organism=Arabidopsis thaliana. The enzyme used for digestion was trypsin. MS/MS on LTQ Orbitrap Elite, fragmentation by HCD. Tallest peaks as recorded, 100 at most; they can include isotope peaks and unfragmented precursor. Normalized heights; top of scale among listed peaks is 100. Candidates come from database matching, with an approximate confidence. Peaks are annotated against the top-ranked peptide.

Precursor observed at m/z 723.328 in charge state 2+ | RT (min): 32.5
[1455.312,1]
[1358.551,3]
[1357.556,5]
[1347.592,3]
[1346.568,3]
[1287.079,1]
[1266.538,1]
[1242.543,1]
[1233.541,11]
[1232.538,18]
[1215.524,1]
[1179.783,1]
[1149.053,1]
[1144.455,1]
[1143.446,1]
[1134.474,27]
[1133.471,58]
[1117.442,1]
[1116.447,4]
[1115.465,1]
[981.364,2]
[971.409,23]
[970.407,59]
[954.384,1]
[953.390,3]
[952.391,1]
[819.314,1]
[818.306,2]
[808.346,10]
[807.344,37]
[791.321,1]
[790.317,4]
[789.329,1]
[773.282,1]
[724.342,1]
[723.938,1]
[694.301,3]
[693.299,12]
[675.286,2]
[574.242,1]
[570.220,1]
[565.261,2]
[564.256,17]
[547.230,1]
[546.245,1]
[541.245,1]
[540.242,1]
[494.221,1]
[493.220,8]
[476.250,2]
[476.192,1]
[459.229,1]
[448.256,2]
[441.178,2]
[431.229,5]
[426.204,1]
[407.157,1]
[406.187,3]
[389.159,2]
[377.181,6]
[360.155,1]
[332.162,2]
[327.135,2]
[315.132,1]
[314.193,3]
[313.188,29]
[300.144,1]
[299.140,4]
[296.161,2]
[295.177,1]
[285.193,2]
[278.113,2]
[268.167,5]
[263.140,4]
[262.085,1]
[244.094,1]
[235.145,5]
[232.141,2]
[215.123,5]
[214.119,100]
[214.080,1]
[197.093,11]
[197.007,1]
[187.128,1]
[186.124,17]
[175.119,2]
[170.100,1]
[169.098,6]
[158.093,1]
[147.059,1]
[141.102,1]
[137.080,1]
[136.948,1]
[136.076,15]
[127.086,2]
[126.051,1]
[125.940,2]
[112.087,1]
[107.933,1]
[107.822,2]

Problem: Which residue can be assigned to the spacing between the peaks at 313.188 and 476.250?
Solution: Gap of 163.062 observed, consistent with residue mass 163.063 for tyrosine (Y).

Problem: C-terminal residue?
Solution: That is arginine (R).

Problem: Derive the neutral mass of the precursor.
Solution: 1444.641 Da, where the mass equals 2 times (m/z − 1.00728).

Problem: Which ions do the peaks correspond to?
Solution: 214.119 (b2), 970.407 (y8), 1133.471 (y9), 807.344 (y7), 313.188 (b3), 1134.474 (y9+i), 971.409 (y8+i), 1232.538 (y10), 186.124 (a2), 564.256 (y5), 136.076 (immonium Y), 693.299 (y6), 1233.541 (y10+i), 197.093 (b2-NH3), 808.346 (y7+i), 493.220 (y4), 377.181 (internal NVY), 215.123 (b2+i), 235.145 (internal VY-CO), 790.317 (y7-NH3), 299.140 (internal YY-CO), 263.140 (internal VY), 1116.447 (y9-NH3), 406.187 (y3), 694.301 (y6+i), 314.193 (b3+i), 175.119 (y1), 476.250 (b4), 232.141 (y2), 565.261 (y5+i), 389.159 (y3-NH3), 448.256 (a4), 327.135 (internal YY), 285.193 (a3), 296.161 (b3-NH3), 441.178 (internal YYN), 675.286 (y6-H2O), 278.113 (internal YN), 1117.442 (y9-NH3+i), 1115.465 (y9-H2O), 407.157 (internal YNE), 952.391 (y8-H2O), 459.229 (b4-NH3), 426.204 (internal VYY), 262.085 (internal SC(+71.04)), 158.093 (y1-NH3), 494.221 (y4+i), 540.242 (internal NVYY), 570.220 (internal YYNE), 789.329 (y7-H2O), 476.192 (y4-NH3), 187.128 (a2+i), 315.132 (internal NEA), 244.094 (internal NE), 791.321 (y7-NH3+i), 547.230 (y5-NH3), 112.087 (immonium R-NH3), 295.177 (b3-H2O), 137.080 (immonium Y+i), 546.245 (y5-H2O), 300.144 (internal YY-CO+i)

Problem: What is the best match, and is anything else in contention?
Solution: VNVYYNEASC(+71.04)GR (firm, 99%)